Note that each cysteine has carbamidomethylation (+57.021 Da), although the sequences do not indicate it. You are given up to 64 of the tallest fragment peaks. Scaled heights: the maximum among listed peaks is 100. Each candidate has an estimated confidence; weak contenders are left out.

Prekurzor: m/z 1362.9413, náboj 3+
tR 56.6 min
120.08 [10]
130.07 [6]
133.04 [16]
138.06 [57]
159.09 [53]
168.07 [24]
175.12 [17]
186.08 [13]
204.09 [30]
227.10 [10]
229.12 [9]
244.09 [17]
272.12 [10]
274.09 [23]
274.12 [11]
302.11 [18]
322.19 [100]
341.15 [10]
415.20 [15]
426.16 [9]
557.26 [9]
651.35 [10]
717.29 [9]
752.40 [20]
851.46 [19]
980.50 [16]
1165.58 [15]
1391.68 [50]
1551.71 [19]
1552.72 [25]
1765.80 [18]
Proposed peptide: DGVGDICETDFDQDQVIDWIDVCPENAEVTLTDFR
ID confidence: highly likely, 90%
Modified residues: only the fixed ones
Theoretical neutral mass: 4085.7783 Da
Error: +5.8 ppm
Matched intensity: 77%
Bonds covered: 13 of 34
Labelled peaks: 120.08 imm(F), 133.04 imm(C(cam)), 159.09 imm(W), 175.12 y1+, 227.10 int(PE), 229.12 int(DI), 244.09 int(DQ), 272.12 b3+, 274.12 int(DW-CO), 302.11 int(DW), 322.19 y2+, 341.15 int(PEN), 415.20 int(IDW), 426.16 b5-H2O+, 557.26 b6+, 651.35 y5+, 717.29 b7+, 752.40 y6+, 851.46 y7+, 980.50 y8+, 1165.58 y10+, 1391.68 y12+, 1551.71 y13+, 1552.72 y13+ isotope, 1765.80 y15+

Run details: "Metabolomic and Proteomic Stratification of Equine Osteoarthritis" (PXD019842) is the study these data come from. Derived from Equus caballus. Sample details: material: synovial fluid; extract: native (no depletion). Protein cleavage by trypsin. Spectrometer: Q Exactive.